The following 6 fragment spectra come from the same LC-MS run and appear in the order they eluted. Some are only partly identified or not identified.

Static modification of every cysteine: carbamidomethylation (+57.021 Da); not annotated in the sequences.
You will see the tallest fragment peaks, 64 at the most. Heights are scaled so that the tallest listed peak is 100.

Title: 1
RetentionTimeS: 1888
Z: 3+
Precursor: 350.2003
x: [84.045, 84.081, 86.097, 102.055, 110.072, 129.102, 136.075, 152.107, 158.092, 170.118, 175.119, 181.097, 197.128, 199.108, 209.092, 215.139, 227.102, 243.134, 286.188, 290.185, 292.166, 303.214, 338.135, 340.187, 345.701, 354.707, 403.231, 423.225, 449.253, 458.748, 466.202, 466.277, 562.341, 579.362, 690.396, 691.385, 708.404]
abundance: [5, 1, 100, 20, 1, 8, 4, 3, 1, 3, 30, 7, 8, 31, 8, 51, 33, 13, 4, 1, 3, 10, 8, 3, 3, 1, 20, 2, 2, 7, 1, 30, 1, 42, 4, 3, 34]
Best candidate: LEPEIYKR as its M+1 isotope
Estimated confidence: confident
Order taken from the database: L1-E2
What each peak is: 84.045 [immonium E-H2O] | 84.081 [immonium K-NH3] | 86.097 [immonium L/I] | 102.055 [immonium E] | 136.075 [immonium Y] | 158.092 [y1-NH3] | 175.119 [y1] | 199.108 [int(EP-CO)] | 209.092 [int(EP-H2O)] | 215.139 [a2] | 227.102 [int(EP)] | 243.134 [b2] | 286.188 [y2-NH3] | 290.185 [y4(2+)] | 292.166 [int(YK)] | 303.214 [y2] | 340.187 [b3] | 345.701 [y5-H2O(2+)] | 354.707 [y5(2+)] | 403.231 [y6(2+)] | 449.253 [y3-NH3] | 458.748 [y7-H2O(2+)] | 466.277 [y3] | 579.362 [y4] | 690.396 [y5-H2O] | 708.404 [y5]

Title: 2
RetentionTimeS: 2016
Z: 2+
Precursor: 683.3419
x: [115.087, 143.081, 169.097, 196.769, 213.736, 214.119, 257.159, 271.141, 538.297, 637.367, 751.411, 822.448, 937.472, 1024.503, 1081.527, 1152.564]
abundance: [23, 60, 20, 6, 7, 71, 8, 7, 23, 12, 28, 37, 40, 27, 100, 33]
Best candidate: AAAAGSDANVTYVR
Estimated confidence: leaning
What each peak is: 115.087 [a2] | 143.081 [b2] | 214.119 [b3] | 257.159 [y2-NH3] | 271.141 [int(AAAG)] | 538.297 [y4] | 637.367 [y5] | 751.411 [y6] | 822.448 [y7] | 937.472 [y8] | 1024.503 [y9] | 1081.527 [y10] | 1152.564 [y11]

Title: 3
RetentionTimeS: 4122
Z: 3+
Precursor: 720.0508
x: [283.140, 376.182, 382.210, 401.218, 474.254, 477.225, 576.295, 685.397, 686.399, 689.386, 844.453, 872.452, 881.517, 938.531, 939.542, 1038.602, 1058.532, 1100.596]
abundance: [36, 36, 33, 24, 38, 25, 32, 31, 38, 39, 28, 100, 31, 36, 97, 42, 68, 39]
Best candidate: TLRDSGLEVSPSQVIVTN[Deamidated]GGK
Estimated confidence: fairly confident
Order taken from the database: T1-E8, V9-S10, P11-V14, N18-K21
What each peak is: 376.182 [y4] | 477.225 [y5] | 576.295 [y6] | 689.386 [y7] | 844.453 [a8] | 872.452 [b8] | 1058.532 [b10] | 1100.596 [y11]

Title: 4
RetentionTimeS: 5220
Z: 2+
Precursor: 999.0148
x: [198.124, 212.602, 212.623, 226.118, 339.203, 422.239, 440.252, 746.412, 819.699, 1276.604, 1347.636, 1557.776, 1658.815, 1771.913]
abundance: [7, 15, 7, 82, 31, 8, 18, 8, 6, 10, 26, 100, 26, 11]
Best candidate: PQITPIADTAQDLELSER
Estimated confidence: fairly confident
Specificity: one end was not made by the enzyme; Order taken from the database: P1-Q2, P5-I6, D8-D12, L13-R18
What each peak is: 198.124 [a2] | 226.118 [b2] | 339.203 [b3] | 422.239 [b4-H2O] | 440.252 [b4] | 746.412 [y6] | 1276.604 [y11] | 1347.636 [y12] | 1557.776 [y14] | 1658.815 [y15] | 1771.913 [y16]

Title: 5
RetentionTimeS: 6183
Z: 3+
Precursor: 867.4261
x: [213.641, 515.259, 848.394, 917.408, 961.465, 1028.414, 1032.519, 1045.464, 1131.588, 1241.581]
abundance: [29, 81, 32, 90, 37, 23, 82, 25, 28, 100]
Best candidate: FYHLDTAIAVLDPVQGTEN[Deamidated]GGPER
Estimated confidence: fairly confident
Order taken from the database: F1-A7, I8-A9, L11-D12, P13-V14, G16-N19, G20-R24
What each peak is: 515.259 [y5] | 848.394 [b7] | 917.408 [y9] | 1032.519 [b9] | 1045.464 [y10] | 1131.588 [b10] | 1241.581 [y12]

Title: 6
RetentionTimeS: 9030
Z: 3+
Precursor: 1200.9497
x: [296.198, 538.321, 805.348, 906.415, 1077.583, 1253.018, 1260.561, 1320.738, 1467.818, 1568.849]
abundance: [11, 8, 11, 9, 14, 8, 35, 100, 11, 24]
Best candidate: DTTTGDTLTDPAAPVVLESM[Oxidation]TFPEPVIEVAIEPK as its M+1 isotope
Estimated confidence: tentative
What each peak is: 296.198 [int(PVV)] | 538.321 [int(PVVLE)] | 805.348 [b8] | 906.415 [b9] | 1260.561 [b13] | 1320.738 [y12] | 1467.818 [y13] | 1568.849 [y14]

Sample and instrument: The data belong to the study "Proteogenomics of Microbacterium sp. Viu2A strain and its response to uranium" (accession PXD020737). Organism: Microbacterium sp. Shotgun proteomics of the bacterium Microbacterium sp. Viu2A exposed to 10 µM uranyl nitrate versus an unexposed control. Cells were sampled 30 min, 4 h and 24 h after exposure, and proteins were identified against a database derived from the strain's complete genome. Conditions of this sample: strain: Viu2A. Digestion: trypsin. Spectrometer: Q Exactive HF.